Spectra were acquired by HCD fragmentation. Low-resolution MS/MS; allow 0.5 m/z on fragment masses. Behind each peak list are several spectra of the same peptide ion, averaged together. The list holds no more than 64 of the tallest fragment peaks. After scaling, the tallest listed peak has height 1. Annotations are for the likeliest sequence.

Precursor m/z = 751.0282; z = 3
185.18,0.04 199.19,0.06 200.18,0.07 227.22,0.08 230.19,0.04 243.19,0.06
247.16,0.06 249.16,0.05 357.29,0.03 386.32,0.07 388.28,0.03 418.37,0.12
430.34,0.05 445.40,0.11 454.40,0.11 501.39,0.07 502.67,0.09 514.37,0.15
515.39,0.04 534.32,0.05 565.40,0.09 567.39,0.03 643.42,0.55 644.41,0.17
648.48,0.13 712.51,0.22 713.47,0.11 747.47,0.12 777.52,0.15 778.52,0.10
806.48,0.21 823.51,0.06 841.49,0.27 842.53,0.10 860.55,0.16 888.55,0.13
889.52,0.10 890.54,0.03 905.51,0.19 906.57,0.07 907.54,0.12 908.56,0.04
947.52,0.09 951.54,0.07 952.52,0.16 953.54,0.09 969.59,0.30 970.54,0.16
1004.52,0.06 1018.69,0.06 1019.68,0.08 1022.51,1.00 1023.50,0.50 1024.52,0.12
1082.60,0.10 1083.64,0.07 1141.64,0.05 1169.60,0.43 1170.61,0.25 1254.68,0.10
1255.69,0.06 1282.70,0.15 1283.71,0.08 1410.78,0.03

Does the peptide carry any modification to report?
Yes, it is modified: oxidation on M15.

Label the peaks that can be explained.
y4 418.37 | y5 565.40 | y6 712.51 | y7 841.49 | y8 969.59 | y9 1082.60 | b4 386.32 | b5 514.37 | b6 643.42 | b7 806.48 | b8 907.54 | b8²⁺ 454.40 | b9 1022.51 | b10 1169.60 | b11 1282.70 | b12 1410.78 | y7-H2O 823.51 | y8-H2O 951.54 | y8-NH3 952.52 | y14-H2O²⁺ 860.55 | b9-H2O 1004.52 | a2 200.18 | b5 M+1 515.39 | b6 M+1 644.41 | y6 M+1 713.47 | y7 M+1 842.53 | y8-NH3 M+1 953.54 | y8 M+1 970.54 | b9 M+1 1023.50 | y9 M+1 1083.64 | b10 M+1 1170.61 | b11 M+1 1283.71

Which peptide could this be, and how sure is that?
RATGQEYTDFLQEFM(+15.99)TAVK, 99%

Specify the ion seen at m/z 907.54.
The peak at m/z 907.54 is b8: the first 8 residues (RATGQEYT), charge 1+.

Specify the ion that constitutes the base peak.
The ion at m/z 1022.51 is b9, corresponding to the first 9 residues (RATGQEYTD), charge 1+.

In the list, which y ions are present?
y4, y5, y6, y7, y8 and y9.